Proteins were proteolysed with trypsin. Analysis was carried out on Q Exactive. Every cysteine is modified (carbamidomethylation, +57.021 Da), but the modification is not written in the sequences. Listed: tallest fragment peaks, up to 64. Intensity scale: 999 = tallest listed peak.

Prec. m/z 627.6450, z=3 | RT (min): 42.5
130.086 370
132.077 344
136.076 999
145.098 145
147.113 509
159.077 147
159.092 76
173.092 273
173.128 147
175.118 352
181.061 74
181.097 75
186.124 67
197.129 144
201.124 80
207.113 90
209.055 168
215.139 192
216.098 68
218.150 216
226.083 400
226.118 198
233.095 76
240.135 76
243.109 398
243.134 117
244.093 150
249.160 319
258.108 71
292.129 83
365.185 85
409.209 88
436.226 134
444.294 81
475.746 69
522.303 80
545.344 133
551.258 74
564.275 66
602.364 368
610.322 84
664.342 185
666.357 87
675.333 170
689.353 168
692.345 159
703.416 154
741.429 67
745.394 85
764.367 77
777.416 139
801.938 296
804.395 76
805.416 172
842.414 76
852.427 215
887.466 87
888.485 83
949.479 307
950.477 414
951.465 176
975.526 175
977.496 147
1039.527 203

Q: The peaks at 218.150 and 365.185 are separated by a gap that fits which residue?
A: It works out to 147.035, which fits methionine (M) with oxidation (residue mass 147.035).

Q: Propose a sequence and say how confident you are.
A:
1) NQINEDKSFLQQAM(ox)AK (prob. 99%)

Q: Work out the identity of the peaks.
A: y1 (147.11) | y2 (218.15) | y3 (365.19) | y4 (436.23) | y5 (564.28) | y6 (692.35) | y7 (805.42) | y9 (1039.53) | b2 (243.11) | b7 (842.41) | y1-NH3 (130.09) | y2-NH3 (201.12) | y7-CH4SO (741.43) | y9-CH4SO (975.53) | b2-NH3 (226.08)
Probable second peptide in the scan: LENGHIIAESNTGTGLVR [z=3] - y1 (175.12) | b2 (243.13) | y4 (444.29) | y5 (545.34) | b5 (551.26) | y6 (602.36) | b6 (664.34)